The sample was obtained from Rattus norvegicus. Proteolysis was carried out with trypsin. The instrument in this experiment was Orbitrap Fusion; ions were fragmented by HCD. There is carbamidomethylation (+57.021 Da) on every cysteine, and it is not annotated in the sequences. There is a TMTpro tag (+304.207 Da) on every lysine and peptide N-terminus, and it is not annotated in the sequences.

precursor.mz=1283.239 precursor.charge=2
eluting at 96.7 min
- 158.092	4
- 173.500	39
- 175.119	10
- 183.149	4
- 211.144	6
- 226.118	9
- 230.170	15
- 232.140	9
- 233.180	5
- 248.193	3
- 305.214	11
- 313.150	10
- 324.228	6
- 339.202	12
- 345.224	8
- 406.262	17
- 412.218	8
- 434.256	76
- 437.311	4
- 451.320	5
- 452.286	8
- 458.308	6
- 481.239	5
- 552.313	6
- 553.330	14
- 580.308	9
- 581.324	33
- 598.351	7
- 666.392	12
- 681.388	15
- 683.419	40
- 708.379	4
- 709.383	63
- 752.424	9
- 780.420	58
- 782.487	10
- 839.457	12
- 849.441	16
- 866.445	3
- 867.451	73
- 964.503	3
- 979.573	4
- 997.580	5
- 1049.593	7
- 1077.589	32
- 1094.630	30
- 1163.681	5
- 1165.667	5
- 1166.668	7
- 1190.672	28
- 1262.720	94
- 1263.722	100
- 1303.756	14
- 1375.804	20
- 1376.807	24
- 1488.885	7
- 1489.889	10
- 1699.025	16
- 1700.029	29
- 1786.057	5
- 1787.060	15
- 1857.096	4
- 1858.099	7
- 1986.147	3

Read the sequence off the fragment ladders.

The precursor ion (m/z 1283.239, charge 2+) has a neutral mass of 2564.463 Da.

y series (read from the C-terminus; start 19.018, water plus a proton):
y1 175.119: +156.101 = R
y2 232.140: +57.021 = G
y3 345.224: +113.084 = L/I
y4 458.308: +113.084 = L/I
y6 683.419: +225.111 = tentatively P + Q, order unknown
y7 782.487: +99.068 = V
y9 997.580: +215.093 = tentatively N + T, or Q + S, order unknown
y10 1094.630: +97.050 = P
y11 1165.667: +71.037 = A
y12 1262.720: +97.053 = P
y13 1375.804: +113.084 = L/I
y14 1488.885: +113.081 = L/I
y16 1699.025: +210.140 = tentatively L/I + P, order unknown
y17 1786.057: +87.032 = S
y18 1857.096: +71.039 = A
Subtracting the last y ion from MH+: 708.37 = residues not identified by this step

b-ion series, N-terminus onward, starting at 1.007 (a proton):
b1 434.256: +433.249 = E with the terminal +304.21
b2 581.324: +147.068 = F
b3 709.383: +128.059 = Q
b4 780.420: +71.037 = A
b5 867.451: +87.031 = S
b6 964.503: +97.052 = P
b7 1077.589: +113.086 = L/I
b8 1190.672: +113.083 = L/I
b9 1303.756: +113.084 = L/I

Reading, N- to C-terminus: EFQASPLLLPAP<gap 215.093>V<gap 225.111>LLGR (unresolved stretches are given as masses). Read L as L or I.

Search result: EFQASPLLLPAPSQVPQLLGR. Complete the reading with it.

SQ weighs 215.091, for the gap of 215.093.
PQ weighs 225.111, for the gap of 225.111.
The whole peptide comes to 2564.465 Da, against 2564.463 measured.

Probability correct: 99%
Fragment matches: 175.119 is y1 +R; 232.140 is y2 +G; 345.224 is y3 +L; 458.308 is y4 +L; 683.419 is y6 +PQ; 782.487 is y7 +V; 997.580 is y9 +SQ; 1094.630 is y10 +P; 1165.667 is y11 +A; 1262.720 is y12 +P; 1375.804 is y13 +L; 1488.885 is y14 +L; 1699.025 is y16 +PL; 1786.057 is y17 +S; 1857.096 is y18 +A; 434.256 is b1 +E; 581.324 is b2 +F; 709.383 is b3 +Q; 780.420 is b4 +A; 867.451 is b5 +S; 964.503 is b6 +P; 1077.589 is b7 +L; 1190.672 is b8 +L; 1303.756 is b9 +L; 158.092 is y1-NH3; 666.392 is y6-NH3; 979.573 is y9-H2O; 849.441 is b5-H2O; 406.262 is a1; 553.330 is a2; 681.388 is a3; 752.424 is a4; 839.457 is a5; 1049.593 is a7; 183.149 is internal PL-CO; 211.144 is internal PL; 226.118 is internal PQ; 313.150 is internal PSQ; 324.228 is internal PLL; 339.202 is internal PQL; 412.218 is internal PSQV; 437.311 is internal PLLL; 452.286 is internal PQLL; 481.239 is internal PAPSQ; 580.308 is internal PAPSQV; 305.214 is intact tag; 1166.668 is y11 M+1; 1263.722 is y12 M+1; 1376.807 is y13 M+1; 1489.889 is y14 M+1; 1700.029 is y16 M+1; 1858.099 is y18 M+1